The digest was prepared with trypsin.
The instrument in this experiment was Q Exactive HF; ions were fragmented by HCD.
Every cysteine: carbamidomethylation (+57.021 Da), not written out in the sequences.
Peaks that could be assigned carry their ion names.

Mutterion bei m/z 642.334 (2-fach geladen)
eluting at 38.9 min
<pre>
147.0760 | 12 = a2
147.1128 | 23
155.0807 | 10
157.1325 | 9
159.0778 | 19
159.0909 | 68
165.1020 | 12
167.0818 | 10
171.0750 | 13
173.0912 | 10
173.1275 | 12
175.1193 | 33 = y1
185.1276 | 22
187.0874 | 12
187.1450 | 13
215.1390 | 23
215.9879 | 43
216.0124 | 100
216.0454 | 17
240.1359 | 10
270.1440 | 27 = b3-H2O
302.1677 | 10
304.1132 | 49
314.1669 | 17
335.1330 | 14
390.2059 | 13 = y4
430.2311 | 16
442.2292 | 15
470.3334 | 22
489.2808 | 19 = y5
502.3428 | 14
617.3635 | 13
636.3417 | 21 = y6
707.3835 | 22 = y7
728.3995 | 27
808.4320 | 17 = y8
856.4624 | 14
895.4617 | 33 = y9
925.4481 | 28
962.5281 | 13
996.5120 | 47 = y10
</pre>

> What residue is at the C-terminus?
Arginine (R)

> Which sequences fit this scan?
SSITSTAFVTGGR, 99%